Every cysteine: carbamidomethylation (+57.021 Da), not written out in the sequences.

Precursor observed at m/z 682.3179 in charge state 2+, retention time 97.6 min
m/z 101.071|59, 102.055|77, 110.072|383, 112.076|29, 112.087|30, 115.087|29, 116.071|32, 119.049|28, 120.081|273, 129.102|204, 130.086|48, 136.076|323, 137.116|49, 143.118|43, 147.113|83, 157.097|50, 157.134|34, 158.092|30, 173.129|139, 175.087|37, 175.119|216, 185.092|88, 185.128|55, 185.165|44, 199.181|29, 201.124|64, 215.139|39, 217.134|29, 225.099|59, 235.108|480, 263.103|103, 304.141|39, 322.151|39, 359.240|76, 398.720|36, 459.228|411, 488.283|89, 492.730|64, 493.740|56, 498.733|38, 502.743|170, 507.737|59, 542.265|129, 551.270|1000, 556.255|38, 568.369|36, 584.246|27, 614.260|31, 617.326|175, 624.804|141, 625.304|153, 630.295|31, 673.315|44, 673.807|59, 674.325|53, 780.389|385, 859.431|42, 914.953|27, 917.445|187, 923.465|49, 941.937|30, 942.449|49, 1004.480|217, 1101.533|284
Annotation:
102.055  imm. E
110.072  imm. H
112.087  imm. R-17
120.081  imm. F
136.076  imm. Y
157.097  int. PS-28
157.134  int. AL-28
158.092  y1-17
175.119  y1
185.092  int. PS
185.128  int. AL
225.099  int. SH
235.108  a2
263.103  b2
304.141  int. PSH-18
322.151  int. PSH
359.240  y3
459.228  y7^2
488.283  y4
493.740  y8-18^2
502.743  y8^2
542.265  y9-18^2
551.270  y9^2
556.255  a5
584.246  b5
614.260  int. PSHYE
617.326  y5
624.804  y10^2
625.304  y10^2 13C
673.315  parent-18^2
673.807  parent-17^2
780.389  y6
917.445  y7
1004.480  y8
1101.533  y9
Top hit: DFPSHYEEALR (99%)
Elemental formula: C61H86N16O20; Share of listed intensity explained: 80%; Protein's organism: Homo sapiens

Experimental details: Source organism: Homo sapiens. The sample was digested using trypsin. Fragmentation = HCD.